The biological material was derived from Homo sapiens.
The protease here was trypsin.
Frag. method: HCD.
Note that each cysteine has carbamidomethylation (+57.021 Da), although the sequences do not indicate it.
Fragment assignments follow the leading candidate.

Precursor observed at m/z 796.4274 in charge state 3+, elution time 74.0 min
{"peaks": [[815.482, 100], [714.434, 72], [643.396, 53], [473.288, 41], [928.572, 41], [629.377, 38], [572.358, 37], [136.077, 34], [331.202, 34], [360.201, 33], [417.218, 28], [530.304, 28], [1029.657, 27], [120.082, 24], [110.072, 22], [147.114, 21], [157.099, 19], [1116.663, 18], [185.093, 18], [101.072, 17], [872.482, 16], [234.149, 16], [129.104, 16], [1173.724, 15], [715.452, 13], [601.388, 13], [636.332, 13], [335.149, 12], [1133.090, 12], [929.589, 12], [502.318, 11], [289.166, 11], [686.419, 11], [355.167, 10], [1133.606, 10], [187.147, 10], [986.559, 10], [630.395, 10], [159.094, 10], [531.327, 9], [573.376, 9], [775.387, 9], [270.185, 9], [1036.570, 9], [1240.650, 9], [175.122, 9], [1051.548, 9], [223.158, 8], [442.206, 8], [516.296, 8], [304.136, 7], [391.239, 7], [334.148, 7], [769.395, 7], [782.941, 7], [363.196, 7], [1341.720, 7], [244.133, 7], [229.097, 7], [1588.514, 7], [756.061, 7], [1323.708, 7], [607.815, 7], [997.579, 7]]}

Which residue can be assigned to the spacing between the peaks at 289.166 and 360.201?
Difference 71.035, in line with alanine (A) (residue mass 71.037).

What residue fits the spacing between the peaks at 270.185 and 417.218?
Gap of 147.033 observed, consistent with residue mass 147.035 for methionine (M) with oxidation.

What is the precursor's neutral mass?
Applying (m/z − 1.00728) × 3 yields 2386.260 Da.

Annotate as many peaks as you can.
175.12 (y1 +R), 289.17 (y2 +N), 360.20 (y3 +A), 473.29 (y4 +L), 572.36 (y5 +V), 643.40 (y6 +A), 714.43 (y7 +A), 815.48 (y8 +T), 928.57 (y9 +L), 1116.66 (y11 +ST), 270.19 (b3 +LGV), 417.22 (b4 +M[Oxidation]), 530.30 (b5 +L), 629.38 (b6 +V), 872.48 (b8 +GW), 1036.57 (b11-64), 129.10 (internal GV-28), 157.10 (internal GV), 229.10 (internal NN), 244.13 (internal TAA), 304.14 (internal GVM[Oxidation]), 159.09 (imm W)

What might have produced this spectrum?
* LGVM[Oxidation]LVGWGGNNGSTLTAAVLANR, probability 0.99

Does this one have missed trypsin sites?
None.

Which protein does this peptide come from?
Inositol-3-phosphate synthase 1 (ISYNA1, Q9NPH2), residues 59 to 82.

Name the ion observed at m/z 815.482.
The ion y8 accounts for m/z 815.482: the last 8 residues (TAAVLANR), charge 1+.